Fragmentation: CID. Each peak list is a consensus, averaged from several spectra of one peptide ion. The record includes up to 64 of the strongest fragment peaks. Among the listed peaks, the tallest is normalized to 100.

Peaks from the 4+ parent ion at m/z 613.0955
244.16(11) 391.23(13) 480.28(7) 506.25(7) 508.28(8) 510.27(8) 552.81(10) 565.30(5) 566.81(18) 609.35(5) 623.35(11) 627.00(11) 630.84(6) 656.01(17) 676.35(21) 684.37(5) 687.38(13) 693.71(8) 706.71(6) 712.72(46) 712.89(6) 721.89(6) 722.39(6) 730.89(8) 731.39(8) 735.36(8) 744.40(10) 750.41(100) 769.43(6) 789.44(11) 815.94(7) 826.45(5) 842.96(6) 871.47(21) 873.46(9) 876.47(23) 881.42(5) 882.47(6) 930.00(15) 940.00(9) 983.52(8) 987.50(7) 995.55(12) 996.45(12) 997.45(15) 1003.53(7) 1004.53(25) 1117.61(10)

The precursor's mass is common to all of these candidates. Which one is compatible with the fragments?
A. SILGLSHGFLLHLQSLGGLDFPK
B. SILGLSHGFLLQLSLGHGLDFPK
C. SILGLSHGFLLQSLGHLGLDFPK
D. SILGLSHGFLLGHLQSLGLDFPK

D; SILGLSHGFLLGHLQSLGLDFPK. Series b and y, matched ions: 15 for A, 15 for B, 16 for C and 19 for D.

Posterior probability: 0.99
Matched peaks: {"750.41": "y21^3", "712.72": "y20^3", "1004.53": "y9", "876.47": "y8", "871.47": "y16^2", "676.35": "y6", "656.01": "y18^3", "391.23": "y3", "627.00": "y17^3", "244.16": "y2", "789.44": "y7", "1117.61": "y10", "940.00": "y17^2", "983.52": "y18^2", "693.71": "y19^3", "506.25": "y4", "987.50": "y9-NH3", "842.96": "y15^2", "712.89": "y13^2", "769.43": "y14^2"}